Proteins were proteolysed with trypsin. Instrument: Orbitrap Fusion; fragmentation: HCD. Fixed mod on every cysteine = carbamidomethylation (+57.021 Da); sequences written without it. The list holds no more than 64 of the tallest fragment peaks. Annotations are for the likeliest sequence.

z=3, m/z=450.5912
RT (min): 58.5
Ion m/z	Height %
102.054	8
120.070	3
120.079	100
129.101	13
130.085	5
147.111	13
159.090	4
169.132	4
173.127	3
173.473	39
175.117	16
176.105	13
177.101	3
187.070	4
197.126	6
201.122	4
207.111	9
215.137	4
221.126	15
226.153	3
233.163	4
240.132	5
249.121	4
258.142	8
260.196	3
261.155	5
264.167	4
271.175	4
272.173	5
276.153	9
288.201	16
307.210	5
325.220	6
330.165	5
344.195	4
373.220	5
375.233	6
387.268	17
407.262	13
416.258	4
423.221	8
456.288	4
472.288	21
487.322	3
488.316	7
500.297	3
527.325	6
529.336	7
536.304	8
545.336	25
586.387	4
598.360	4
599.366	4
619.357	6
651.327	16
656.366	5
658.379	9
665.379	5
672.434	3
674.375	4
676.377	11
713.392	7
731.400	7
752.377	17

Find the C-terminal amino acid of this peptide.
R, arginine.

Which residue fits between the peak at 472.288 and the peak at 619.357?
Observed difference: 147.069. Matching residue: phenylalanine (F). Residue mass: 147.068.

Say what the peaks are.
Imm-F (120.08), y5 (545.34), b4 (472.29), y3 (387.27), y2 (288.20), y1 (175.12), b6 (676.38), internal GTV (258.14), Imm-E (102.05), y7-18 (713.39), y4 (488.32), y7 (731.40), b3 (325.22), y5-18 (527.33), internal PV (197.13), b5 (619.36), b3-18 (307.21), y6-18 (656.37), internal GTV-18 (240.13), y5-18^2 (264.17), internal TV (201.12), internal PVF (344.20), internal PV-28 (169.13), internal GE (187.07), y2-17 (271.18), y6 (674.38), b2 (226.15), internal TV-28 (173.13)

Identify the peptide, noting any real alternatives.
KPVFFGEGTVLR
Reliability: 0.99

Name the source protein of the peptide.
Cytosolic purine 5'-nucleotidase (H4Q32_009274, A0ABQ8M4Q0), residues 292 to 303.